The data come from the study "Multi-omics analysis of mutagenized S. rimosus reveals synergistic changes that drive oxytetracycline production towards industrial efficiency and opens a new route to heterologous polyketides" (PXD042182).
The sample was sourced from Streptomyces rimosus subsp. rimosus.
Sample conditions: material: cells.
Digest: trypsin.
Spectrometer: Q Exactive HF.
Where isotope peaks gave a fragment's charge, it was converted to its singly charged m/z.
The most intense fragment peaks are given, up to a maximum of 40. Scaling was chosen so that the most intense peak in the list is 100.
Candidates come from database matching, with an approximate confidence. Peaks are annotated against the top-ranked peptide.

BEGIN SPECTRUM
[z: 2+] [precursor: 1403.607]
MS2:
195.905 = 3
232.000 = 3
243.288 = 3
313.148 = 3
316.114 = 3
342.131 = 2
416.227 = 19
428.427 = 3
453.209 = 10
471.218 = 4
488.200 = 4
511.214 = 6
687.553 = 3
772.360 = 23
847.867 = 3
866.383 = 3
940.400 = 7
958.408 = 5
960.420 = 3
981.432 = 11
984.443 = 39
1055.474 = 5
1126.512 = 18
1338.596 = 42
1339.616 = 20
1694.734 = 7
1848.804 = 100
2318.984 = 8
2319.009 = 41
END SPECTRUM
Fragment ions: 316.114 -> b3; 416.227 -> y4; 471.218 -> int. PGTGSA; 488.200 -> b5; 511.214 -> int. PGPGSD; 772.360 -> y8; 847.867 -> y18^2+; 940.400 -> b11-H2O; 958.408 -> b11; 960.420 -> y21^2+; 984.443 -> y10; 1055.474 -> b12; 1126.512 -> y12; 1338.596 -> y14; 1694.734 -> y18; 1848.804 -> y20; 2319.009 -> y26
Putative peptide: AEDATPGTGSAPGPGSDPDAAPDSGPDSGPR (0.90)
Chemical formula: C113H172N34O50; Calculated monoisotopic mass: 2805.1962 Da; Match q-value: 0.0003; Protein match: histidine kinase (mtrB2, A0ABY3YZU5); Location: 616-646; Protein's organism: Streptomyces rimosus; Neutral mass: 2805.199 Da; Order not shown by the fragments: A1-D3, A4-T5, P6-S10, P14-D17, P18-D19, P22-D23, S24-D27, S28-R31